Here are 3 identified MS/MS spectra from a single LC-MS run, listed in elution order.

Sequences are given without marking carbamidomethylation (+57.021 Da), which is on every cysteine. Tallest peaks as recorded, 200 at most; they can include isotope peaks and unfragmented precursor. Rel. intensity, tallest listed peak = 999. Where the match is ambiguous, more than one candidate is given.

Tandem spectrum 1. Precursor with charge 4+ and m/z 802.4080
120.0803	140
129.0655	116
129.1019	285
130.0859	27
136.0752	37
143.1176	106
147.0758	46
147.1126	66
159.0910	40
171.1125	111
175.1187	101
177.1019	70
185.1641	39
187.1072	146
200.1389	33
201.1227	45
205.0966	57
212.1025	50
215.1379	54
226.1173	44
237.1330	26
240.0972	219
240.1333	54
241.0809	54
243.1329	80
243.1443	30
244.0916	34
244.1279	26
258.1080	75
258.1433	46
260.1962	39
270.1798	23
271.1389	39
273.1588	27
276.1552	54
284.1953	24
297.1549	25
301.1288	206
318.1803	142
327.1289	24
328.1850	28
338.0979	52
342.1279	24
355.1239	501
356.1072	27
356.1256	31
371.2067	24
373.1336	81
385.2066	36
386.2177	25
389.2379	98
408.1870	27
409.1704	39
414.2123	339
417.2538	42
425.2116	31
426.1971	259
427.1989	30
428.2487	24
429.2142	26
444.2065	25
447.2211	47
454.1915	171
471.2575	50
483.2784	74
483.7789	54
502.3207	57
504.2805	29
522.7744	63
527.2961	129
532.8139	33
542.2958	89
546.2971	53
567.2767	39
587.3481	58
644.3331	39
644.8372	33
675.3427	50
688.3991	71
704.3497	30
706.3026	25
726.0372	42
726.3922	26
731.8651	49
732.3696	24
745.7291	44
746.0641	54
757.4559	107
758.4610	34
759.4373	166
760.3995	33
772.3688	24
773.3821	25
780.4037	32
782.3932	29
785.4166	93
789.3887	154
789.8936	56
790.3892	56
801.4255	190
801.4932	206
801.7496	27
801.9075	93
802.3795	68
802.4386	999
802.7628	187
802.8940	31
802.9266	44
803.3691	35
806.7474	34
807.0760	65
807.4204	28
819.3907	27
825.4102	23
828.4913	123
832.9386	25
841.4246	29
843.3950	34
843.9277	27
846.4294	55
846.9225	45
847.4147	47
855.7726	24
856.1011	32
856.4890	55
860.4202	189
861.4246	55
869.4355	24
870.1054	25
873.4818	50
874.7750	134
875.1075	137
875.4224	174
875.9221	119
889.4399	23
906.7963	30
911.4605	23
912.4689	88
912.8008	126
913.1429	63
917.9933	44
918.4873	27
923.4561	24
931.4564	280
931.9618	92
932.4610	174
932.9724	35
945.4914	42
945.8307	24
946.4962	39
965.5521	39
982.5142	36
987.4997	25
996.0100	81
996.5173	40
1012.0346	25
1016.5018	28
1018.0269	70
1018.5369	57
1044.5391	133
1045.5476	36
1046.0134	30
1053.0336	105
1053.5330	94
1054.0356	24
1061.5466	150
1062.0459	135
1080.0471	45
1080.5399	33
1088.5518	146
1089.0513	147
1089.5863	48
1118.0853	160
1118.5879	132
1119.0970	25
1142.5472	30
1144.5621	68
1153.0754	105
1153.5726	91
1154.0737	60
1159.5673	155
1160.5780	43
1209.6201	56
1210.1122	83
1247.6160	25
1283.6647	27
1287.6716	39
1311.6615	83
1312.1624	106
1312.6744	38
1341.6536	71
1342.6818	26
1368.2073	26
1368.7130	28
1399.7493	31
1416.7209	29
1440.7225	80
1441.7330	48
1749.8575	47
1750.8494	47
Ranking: {"Q[+0.9840]QDVLGFLEANKIGFEEKDIAANEENRK": "very likely"}
Calculated monoisotopic mass: 3205.5891 Da
Mass error: +4.3 ppm
Matched intensity: 47%
Organism: Homo sapiens
Fragment ions:
147.1126: y_1
417.2538: y_3
546.2971: y_4
675.3427: y_5
860.4202: y_7
931.4564: y_8
1044.5391: y_9
522.7744: y_9++
1159.5673: y_10
1287.6716: y_11
644.3331: y_11++
773.3821: y_13++
875.4224: y_15++
996.0100: y_17++
1053.0336: y_18++
1088.5518: y_19++
726.0372: y_19+++
1153.0754: y_20++
855.7726: y_22+++
1311.6615: y_23++
874.7750: y_23+++
1368.2073: y_24++
912.4689: y_24+++
945.4914: y_25+++
258.1080: b_2
373.1336: b_3
1209.6201: b_22++
806.7474: b_22+++
129.1019: y_1-H2O
130.0859: y_1-NH3
843.3950: y_7-NH3
1142.5472: y_10-NH3
923.4561: y_16-NH3++
987.4997: y_17-NH3++
1080.0471: y_19-NH3++
1144.5621: y_20-NH3++
240.0972: b_2-H2O
241.0809: b_2-NH3
355.1239: b_3-H2O
356.1072: b_3-NH3
454.1915: b_4-H2O
567.2767: b_5-H2O
1440.7225: b_13-NH3
143.1176: int(LG-CO)
171.1125: int(LG)
177.1019: int(GF-CO)
205.0966: int(GF)
215.1379: int(LE-CO)
240.1333: int(EK-H2O)
243.1329: int(LE)
243.1443: int(NK)
244.0916: int(QD)
244.1279: int(KD)
258.1433: int(EK)
270.1798: int(VLG)
318.1803: int(LGF)
328.1850: int(DVL)
385.2066: int(DVLG)
428.2487: int(KDIA)
447.2211: int(GFLE)
120.0803: Imm-F
356.1256: b_3-H2O 13C
644.8372: y_11++ 13C
807.0760: b_22+++ 13C
856.1011: y_22+++ 13C
861.4246: y_7 13C
875.1075: y_23+++ 13C
875.9221: y_15++ 13C
912.8008: y_24+++ 13C
913.1429: y_24+++ 13C2
932.4610: y_8 13C
945.8307: y_25+++ 13C
996.5173: y_17++ 13C
1045.5476: y_9 13C
1053.5330: y_18++ 13C
1054.0356: y_18++ 13C2
1080.5399: y_19-NH3++ 13C
1089.0513: y_19++ 13C
1153.5726: y_20++ 13C
1154.0737: y_20++ 13C2
1160.5780: y_10 13C
1210.1122: b_22++ 13C
1312.1624: y_23++ 13C
1312.6744: y_23++ 13C2
1368.7130: y_24++ 13C
1441.7330: b_13-NH3 13C

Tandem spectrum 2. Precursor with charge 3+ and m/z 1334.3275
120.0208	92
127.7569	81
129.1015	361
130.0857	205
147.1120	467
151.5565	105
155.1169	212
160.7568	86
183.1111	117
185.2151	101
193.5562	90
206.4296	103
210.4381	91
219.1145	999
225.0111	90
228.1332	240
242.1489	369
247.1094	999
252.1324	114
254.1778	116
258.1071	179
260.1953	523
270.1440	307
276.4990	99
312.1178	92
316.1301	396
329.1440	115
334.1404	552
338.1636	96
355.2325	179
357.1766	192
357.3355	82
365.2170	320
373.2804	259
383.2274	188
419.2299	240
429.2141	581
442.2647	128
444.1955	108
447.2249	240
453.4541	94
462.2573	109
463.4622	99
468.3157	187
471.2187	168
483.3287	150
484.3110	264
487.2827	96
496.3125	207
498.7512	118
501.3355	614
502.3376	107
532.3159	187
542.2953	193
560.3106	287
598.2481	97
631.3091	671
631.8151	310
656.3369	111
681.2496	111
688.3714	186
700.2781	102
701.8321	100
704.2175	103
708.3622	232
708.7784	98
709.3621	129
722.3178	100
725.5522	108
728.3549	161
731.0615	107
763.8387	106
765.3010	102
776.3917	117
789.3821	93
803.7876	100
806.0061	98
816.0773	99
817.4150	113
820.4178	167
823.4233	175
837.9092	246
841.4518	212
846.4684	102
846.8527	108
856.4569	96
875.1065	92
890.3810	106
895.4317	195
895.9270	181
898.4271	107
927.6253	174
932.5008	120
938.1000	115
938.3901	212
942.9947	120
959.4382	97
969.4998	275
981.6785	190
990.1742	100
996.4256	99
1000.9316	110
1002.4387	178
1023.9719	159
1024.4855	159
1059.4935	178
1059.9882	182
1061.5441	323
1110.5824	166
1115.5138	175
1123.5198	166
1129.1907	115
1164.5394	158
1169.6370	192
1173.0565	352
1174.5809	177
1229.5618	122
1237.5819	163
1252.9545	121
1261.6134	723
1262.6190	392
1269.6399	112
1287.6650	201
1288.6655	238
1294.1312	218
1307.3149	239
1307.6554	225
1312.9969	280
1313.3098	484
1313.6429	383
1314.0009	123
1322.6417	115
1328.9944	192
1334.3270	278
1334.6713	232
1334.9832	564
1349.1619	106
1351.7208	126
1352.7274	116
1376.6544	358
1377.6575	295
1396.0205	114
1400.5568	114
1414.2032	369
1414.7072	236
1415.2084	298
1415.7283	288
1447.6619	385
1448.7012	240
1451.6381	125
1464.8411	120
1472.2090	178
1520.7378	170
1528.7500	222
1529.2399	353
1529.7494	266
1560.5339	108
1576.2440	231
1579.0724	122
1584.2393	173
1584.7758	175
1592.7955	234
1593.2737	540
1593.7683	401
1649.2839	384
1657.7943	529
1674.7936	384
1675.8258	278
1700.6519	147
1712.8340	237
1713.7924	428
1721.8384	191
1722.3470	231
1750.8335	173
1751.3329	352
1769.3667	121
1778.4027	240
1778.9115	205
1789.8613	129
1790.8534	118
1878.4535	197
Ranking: {"M[+15.9949]VSLLQEKNDLQLQVQAEQDNLADAEERCDQLIK": "near certain"}
Calculated monoisotopic mass: 3999.9518 Da
Mass error: +2.2 ppm
Matched intensity: 60%
Organism: Homo sapiens
Fragment ions:
147.1120: y_1
260.1953: y_2
373.2804: y_3
501.3355: y_4
776.3917: y_6
932.5008: y_7
1061.5441: y_8
1261.6134: y_10
631.3091: y_10++
1376.6544: y_11
1447.6619: y_12
1674.7936: y_14
837.9092: y_14++
1789.8613: y_15
895.4317: y_15++
959.4382: y_16++
1023.9719: y_17++
1059.4935: y_18++
1123.5198: y_19++
1173.0565: y_20++
1414.2032: y_24++
1528.7500: y_26++
1592.7955: y_27++
247.1094: b_2
334.1404: b_3
447.2249: b_4
560.3106: b_5
688.3714: b_6
817.4150: b_7
1174.5809: b_10
1287.6650: b_11
1415.7283: b_12
708.3622: b_12++
1750.8335: b_30++
129.1015: y_1-H2O
130.0857: y_1-NH3
483.3287: y_4-H2O
484.3110: y_4-NH3
1657.7943: y_14-NH3
1164.5394: y_20-NH3++
1349.1619: y_23-NH3++
1584.2393: y_27-NH3++
1712.8340: y_29-NH3++
1769.3667: y_30-NH3++
183.1111: b_2-CH4SO
270.1440: b_3-CH4SO
316.1301: b_3-H2O
383.2274: b_4-CH4SO
429.2141: b_4-H2O
496.3125: b_5-CH4SO
542.2953: b_5-H2O
1110.5824: b_10-CH4SO
1269.6399: b_11-H2O
1351.7208: b_12-CH4SO
820.4178: b_14-NH3++
969.4998: b_17-NH3++
219.1145: a_2
419.2299: a_4
532.3159: a_5
1312.9969: p-CH4SO+++
1334.3270: p+++
228.1332: int(QV)
242.1489: int(LQ)
258.1071: int(QE)
329.1440: int(QAE)
355.2325: int(LLQ)
357.1766: int(DLQ)
442.2647: int(SLLQ)
471.2187: int(NDLQ)
502.3376: y_4 13C
631.8151: y_10++ 13C
895.9270: y_15++ 13C
1059.9882: y_18++ 13C
1262.6190: y_10 13C
1288.6655: b_11 13C
1334.6713: p+++ 13C
1352.7274: b_12-CH4SO 13C
1377.6575: y_11 13C
1414.7072: y_24++ 13C
1415.2084: y_24++ 13C2
1529.2399: y_26++ 13C
1529.7494: y_26++ 13C2
1751.3329: b_30++ 13C
1790.8534: y_15 13C

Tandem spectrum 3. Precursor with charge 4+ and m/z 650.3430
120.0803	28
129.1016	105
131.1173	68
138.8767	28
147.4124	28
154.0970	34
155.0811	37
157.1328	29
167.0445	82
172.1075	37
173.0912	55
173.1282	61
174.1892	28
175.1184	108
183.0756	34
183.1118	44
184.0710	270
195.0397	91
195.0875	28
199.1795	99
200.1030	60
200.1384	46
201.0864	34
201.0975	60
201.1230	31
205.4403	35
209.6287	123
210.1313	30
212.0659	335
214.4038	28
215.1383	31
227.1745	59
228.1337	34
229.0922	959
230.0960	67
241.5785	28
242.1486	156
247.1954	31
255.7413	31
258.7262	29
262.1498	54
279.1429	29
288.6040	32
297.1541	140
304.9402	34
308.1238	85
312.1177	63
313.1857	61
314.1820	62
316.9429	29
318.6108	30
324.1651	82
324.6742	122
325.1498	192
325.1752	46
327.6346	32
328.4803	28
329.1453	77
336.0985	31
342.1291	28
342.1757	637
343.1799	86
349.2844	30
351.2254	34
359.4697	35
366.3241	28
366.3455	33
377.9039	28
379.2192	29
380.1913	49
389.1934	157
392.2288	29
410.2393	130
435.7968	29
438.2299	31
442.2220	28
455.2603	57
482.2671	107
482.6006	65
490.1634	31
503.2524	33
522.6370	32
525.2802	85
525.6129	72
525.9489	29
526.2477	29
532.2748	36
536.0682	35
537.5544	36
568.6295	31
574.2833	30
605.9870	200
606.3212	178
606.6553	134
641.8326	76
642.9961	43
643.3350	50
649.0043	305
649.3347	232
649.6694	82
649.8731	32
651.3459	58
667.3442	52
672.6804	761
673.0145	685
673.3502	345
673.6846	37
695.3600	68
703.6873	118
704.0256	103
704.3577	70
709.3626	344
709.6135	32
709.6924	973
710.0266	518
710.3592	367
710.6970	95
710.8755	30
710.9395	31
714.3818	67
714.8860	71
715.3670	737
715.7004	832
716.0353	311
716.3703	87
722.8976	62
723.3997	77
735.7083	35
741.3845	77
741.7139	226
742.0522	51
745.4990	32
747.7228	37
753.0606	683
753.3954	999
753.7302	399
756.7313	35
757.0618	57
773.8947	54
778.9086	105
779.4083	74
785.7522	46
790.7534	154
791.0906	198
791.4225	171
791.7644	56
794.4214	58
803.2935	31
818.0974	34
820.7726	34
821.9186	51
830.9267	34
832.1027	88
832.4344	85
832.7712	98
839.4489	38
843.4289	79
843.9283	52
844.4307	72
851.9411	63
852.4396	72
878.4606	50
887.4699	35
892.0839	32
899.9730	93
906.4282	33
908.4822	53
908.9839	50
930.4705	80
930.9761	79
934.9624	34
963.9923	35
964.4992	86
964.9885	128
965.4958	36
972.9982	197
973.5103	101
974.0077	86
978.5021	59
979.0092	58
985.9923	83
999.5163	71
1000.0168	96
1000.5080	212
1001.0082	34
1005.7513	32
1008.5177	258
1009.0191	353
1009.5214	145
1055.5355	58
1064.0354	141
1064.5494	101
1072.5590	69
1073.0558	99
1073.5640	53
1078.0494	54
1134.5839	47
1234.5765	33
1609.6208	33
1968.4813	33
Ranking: {"NNLLQAELEELRAVVEQ[+0.9840]TERSR": "near certain"}
Calculated monoisotopic mass: 2597.3409 Da
Mass error: +0.8 ppm
Matched intensity: 60%
Fragment ions:
175.1184: y_1
262.1498: y_2
209.6287: y_3++
324.6742: y_5++
389.1934: y_6++
906.4282: y_7
503.2524: y_8++
722.8976: y_12++
482.2671: y_12+++
525.2802: y_13+++
851.9411: y_14++
908.4822: y_15++
605.9870: y_15+++
972.9982: y_16++
1008.5177: y_17++
672.6804: y_17+++
715.3670: y_18+++
753.0606: y_19+++
790.7534: y_20+++
229.0922: b_2
342.1757: b_3
455.2603: b_4
380.1913: y_6-H2O++
714.3818: y_12-NH3++
778.9086: y_13-NH3++
843.4289: y_14-NH3++
899.9730: y_15-NH3++
963.9923: y_16-H2O++
999.5163: y_17-H2O++
1064.0354: y_18-NH3++
212.0659: b_2-NH3
324.1651: b_3-H2O
325.1498: b_3-NH3
438.2299: b_4-NH3
878.4606: b_8-H2O
201.0975: a_2
314.1820: a_3
172.1075: int(QA-CO)
173.0912: int(AE-CO)
183.0756: int(AE-H2O)
199.1795: int(LL-CO)
200.1030: int(QA)
200.1384: int(NL-CO)
201.0864: int(AE)
227.1745: int(LL)
228.1337: int(NL)
242.1486: int(LQ)
313.1857: int(LQA)
329.1453: int(QAE)
210.1313: y_3++ 13C
230.0960: b_2 13C
325.1752: y_5++ 13C
343.1799: b_3 13C
482.6006: y_12+++ 13C
525.6129: y_13+++ 13C
525.9489: y_13+++ 13C2
606.3212: y_15+++ 13C
606.6553: y_15+++ 13C2
673.0145: y_17+++ 13C
673.3502: y_17+++ 13C2
673.6846: y_17+++ 13C3
714.8860: y_12-NH3++ 13C
715.7004: y_18+++ 13C
716.0353: y_18+++ 13C2
716.3703: y_18+++ 13C3
723.3997: y_12++ 13C
753.3954: y_19+++ 13C
753.7302: y_19+++ 13C2
779.4083: y_13-NH3++ 13C
791.0906: y_20+++ 13C
791.4225: y_20+++ 13C2
843.9283: y_14-NH3++ 13C
844.4307: y_14-NH3++ 13C2
852.4396: y_14++ 13C
908.9839: y_15++ 13C
1000.0168: y_17-H2O++ 13C
1009.0191: y_17++ 13C
1009.5214: y_17++ 13C2

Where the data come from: Sample organism: Homo sapiens. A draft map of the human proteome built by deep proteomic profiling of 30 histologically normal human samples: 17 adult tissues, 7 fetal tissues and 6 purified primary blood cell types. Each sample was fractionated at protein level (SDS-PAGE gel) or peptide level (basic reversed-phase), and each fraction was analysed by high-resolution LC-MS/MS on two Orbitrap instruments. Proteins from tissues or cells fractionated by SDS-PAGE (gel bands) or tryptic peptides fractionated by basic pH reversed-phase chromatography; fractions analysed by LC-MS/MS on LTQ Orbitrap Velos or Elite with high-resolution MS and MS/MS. Sample details: clinical group: histologically normal; time: fetal; material: heart; extract: basic reversed-phase peptide fractionation; method: basic reversed-phase fractionation, LTQ Orbitrap Elite; fraction: 05. Proteolysis: trypsin. Peptide fragmentation: HCD.